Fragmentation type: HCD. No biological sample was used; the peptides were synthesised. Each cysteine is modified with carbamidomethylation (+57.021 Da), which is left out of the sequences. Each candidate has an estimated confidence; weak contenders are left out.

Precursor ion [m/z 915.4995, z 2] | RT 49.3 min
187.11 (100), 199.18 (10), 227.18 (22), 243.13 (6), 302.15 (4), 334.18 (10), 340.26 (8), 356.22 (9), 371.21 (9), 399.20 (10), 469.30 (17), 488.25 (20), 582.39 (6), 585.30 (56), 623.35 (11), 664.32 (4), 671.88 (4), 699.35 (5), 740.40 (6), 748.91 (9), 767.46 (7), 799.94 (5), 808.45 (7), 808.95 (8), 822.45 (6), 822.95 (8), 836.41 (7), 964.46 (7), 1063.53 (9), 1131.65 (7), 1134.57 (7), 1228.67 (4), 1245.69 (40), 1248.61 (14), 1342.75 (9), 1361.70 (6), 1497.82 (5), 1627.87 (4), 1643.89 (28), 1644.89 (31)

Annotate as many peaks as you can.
[(187.11, "y2 +PA"), (334.18, "y3 +F"), (488.25, "y5 +PG"), (585.30, "y6 +P"), (699.35, "y7 +N"), (836.41, "y8 +H"), (964.46, "y9 +Q"), (1063.53, "y10 +V"), (1134.57, "y11 +A"), (1248.61, "y12 +N"), (1361.70, "y13 +L"), (227.18, "b2 +LL"), (340.26, "b3 +L"), (469.30, "b4 +E"), (582.39, "b5 +L"), (767.46, "b7 +NA"), (1131.65, "b10 +VQH"), (1245.69, "b11 +N"), (623.35, "b11^2"), (1342.75, "b12 +P"), (671.88, "b12^2"), (748.91, "b14^2 +PG"), (1643.89, "b15 +F"), (822.45, "b15^2"), (1228.67, "b11-NH3"), (740.40, "b14-NH3^2"), (199.18, "a2"), (243.13, "int. LE"), (302.15, "int. PGF"), (356.22, "int. LLE"), (399.20, "int. PPGF"), (822.95, "b15^2+i"), (1644.89, "b15+i")]

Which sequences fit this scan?
1) LLLELNAVQHNPPGFPA, 0.99

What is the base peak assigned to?
The peak at m/z 187.11 is the ion y2, which here means the last 2 residues (PA), charge 1+.

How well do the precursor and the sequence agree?
Theory gives m/z 915.4991; the error is then +0.5 ppm.